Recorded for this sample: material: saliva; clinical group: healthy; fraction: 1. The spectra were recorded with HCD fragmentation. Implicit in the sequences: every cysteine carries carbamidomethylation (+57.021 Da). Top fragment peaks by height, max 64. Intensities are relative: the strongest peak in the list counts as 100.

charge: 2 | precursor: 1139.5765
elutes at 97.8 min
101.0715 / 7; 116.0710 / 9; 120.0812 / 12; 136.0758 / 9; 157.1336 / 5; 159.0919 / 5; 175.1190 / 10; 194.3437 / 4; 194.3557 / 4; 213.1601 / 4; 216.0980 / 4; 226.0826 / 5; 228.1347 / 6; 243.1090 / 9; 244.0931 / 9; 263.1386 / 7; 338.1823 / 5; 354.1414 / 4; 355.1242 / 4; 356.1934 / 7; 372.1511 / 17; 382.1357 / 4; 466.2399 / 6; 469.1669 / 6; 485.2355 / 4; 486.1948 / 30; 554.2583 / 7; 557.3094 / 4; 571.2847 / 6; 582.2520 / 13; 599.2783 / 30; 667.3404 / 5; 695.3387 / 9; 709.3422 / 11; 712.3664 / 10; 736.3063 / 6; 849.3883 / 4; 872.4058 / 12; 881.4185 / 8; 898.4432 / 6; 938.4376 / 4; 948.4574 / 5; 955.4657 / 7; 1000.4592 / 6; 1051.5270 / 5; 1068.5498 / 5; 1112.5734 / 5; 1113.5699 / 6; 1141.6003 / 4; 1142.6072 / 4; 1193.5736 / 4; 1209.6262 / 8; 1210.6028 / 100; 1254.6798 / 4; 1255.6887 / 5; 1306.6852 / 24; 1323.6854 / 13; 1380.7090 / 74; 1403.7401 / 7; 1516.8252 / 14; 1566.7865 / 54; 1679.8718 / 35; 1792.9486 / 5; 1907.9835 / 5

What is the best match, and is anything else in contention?
NEQNILWGLPLQYGWQYR
Chance of being right: 0.99
Other candidates: none

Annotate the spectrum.
175.1190 y(1), 338.1823 y(2), 466.2399 y(3), 709.3422 y(5), 872.4058 y(6), 1000.4592 y(7), 1210.6028 y(9), 1323.6854 y(10), 1380.7090 y(11), 1566.7865 y(12), 1679.8718 y(13), 1792.9486 y(14), 244.0931 b(2), 372.1511 b(3), 486.1948 b(4), 599.2783 b(5), 712.3664 b(6), 898.4432 b(7), 955.4657 b(8), 1068.5498 b(9), 1193.5736 y(9)-NH3, 226.0826 b(2)-H2O, 354.1414 b(3)-H2O, 355.1242 b(3)-NH3, 469.1669 b(4)-NH3, 582.2520 b(5)-NH3, 695.3387 b(6)-NH3, 881.4185 b(7)-NH3, 938.4376 b(8)-NH3, 1051.5270 b(9)-NH3, 216.0980 a(2), 571.2847 a(5), 228.1347 internal-NI, 243.1090 internal-QN, 356.1934 internal-QNI, 485.2355 internal-EQNI, 101.0715 Q immonium, 136.0758 Y immonium, 159.0919 W immonium

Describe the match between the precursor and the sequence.
The m/z should be 1139.5738 in theory, so the error is +2.4 ppm.

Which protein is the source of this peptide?
Protein LEG1 homolog (LEG1, Q6P5S2), residues 82 to 99.

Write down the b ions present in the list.
b2, b3, b4, b5, b6, b7, b8 and b9.